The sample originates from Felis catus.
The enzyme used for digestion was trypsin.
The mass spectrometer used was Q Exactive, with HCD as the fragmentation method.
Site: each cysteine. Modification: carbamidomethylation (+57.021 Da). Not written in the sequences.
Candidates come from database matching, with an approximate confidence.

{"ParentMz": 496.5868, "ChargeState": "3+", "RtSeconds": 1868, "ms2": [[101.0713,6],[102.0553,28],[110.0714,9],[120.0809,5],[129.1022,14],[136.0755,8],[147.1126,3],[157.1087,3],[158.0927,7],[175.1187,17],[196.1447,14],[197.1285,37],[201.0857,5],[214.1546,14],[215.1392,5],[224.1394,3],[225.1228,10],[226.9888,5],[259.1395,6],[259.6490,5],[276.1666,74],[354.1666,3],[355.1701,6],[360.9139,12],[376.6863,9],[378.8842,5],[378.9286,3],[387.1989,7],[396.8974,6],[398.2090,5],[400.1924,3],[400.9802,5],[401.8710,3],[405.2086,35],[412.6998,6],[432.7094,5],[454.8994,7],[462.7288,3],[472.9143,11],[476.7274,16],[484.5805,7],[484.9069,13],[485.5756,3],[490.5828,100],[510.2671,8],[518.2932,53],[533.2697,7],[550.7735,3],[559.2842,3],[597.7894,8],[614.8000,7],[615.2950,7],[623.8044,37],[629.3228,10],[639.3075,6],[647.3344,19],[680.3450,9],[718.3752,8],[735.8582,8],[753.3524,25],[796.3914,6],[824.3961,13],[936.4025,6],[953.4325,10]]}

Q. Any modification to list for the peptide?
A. No, none to report.

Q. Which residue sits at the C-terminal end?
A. R = arginine.

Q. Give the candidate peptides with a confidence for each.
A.
1. QLERENAELETR	confident, 99%

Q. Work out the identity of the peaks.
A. y1 +R 175.1187; y2 +T 276.1666; y3 +E 405.2086; y4 +L 518.2932; y4²⁺ 259.6490; y5 +E 647.3344; y6 +A 718.3752; y9²⁺ +REN 559.2842; y10²⁺ +E 623.8044; y11²⁺ +L 680.3450; y1-H2O 157.1087; y1-NH3 158.0927; y2-NH3 259.1395; y3-H2O 387.1989; y5-H2O 629.3228; y9-NH3²⁺ 550.7735; y10-H2O²⁺ 614.8000; y10-NH3²⁺ 615.2950; b2-H2O 224.1394; b2-NH3 225.1228; b3-NH3 354.1666; b4-NH3 510.2671; b5-NH3 639.3075; b6-NH3 753.3524; b6-H2O²⁺ 376.6863; b7-NH3 824.3961; b7-NH3²⁺ 412.6998; b8-NH3 953.4325; b8-H2O²⁺ 476.7274; b9-H2O²⁺ 533.2697; b10-H2O²⁺ 597.7894; a1 101.0713; a2 214.1546; prec-H2O³⁺ 490.5828; internal AE 201.0857; internal REN 400.1924; imm(E) 102.0553